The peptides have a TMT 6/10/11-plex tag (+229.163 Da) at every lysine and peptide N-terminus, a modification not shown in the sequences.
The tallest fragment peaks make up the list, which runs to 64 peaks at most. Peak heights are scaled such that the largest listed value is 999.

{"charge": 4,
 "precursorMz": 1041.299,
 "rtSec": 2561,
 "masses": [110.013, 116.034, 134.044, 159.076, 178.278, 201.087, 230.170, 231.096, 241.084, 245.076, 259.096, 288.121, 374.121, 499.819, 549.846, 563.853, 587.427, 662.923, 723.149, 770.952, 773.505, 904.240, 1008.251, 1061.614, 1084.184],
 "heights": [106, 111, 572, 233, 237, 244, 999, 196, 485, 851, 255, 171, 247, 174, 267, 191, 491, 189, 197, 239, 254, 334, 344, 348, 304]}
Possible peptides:
#1 KWPQQVVQKKPAQEETEETSSQESAEED (0.90)
Modifications: only the fixed ones
Calculated mass: 4161.1525 Da
Share of listed intensity explained: 65%
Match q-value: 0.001
From protein: High mobility group protein HMGI-C (HMGA2, P52926)
Residues whose order the peaks leave open: P3-Q4, Q8-K10, P11-E27
Assigned peaks:
134.044,y1
587.427,b1
773.505,b2
499.819,b4²⁺
563.853,b5²⁺
662.923,b7²⁺
1084.184,b10²⁺
116.034,y1-H2O
245.076,y2-H2O
374.121,y3-H2O
159.076,int(SA)
201.087,int(AE)
231.096,int(ET)
288.121,int(ESA)
230.170,intact tag

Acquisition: Species listed for the study: Homo sapiens and Rattus norvegicus. Enzymatic digestion was performed using Arg-C. The measurements used Orbitrap Fusion Lumos as the mass spectrometer and HCD for fragmentation.